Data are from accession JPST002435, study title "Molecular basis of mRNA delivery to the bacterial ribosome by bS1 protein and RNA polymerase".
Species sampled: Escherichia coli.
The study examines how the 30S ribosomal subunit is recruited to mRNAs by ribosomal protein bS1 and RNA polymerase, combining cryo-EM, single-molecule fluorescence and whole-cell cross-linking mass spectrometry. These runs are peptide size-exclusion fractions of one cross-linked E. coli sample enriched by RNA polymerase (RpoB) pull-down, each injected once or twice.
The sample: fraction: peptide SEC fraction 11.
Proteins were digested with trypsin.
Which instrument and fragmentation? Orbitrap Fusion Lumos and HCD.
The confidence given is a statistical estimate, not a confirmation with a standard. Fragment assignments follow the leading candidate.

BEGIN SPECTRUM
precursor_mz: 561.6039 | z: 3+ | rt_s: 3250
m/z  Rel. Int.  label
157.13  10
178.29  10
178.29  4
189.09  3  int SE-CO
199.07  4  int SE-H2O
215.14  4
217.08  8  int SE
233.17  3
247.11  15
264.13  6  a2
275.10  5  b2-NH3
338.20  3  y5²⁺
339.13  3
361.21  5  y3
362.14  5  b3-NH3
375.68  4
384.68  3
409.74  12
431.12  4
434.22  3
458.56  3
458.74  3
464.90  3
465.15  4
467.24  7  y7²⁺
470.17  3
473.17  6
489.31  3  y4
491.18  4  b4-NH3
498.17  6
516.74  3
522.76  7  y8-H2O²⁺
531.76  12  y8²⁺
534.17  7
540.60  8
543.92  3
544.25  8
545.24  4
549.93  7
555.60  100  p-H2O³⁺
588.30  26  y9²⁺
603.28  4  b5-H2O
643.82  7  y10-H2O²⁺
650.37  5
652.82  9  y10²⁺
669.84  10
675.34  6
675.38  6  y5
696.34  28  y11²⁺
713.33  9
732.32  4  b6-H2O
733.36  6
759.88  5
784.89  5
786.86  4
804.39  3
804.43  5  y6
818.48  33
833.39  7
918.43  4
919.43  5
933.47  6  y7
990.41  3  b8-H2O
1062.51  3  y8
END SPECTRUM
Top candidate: QYSELEEEWKAE(me)K - 85%
Modifications: methylation on E12; Chemical formula: C75H111N17O27; Matched intensity: 52%; Cleavages seen: 9 of 12; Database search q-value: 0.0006; Organism: Escherichia coli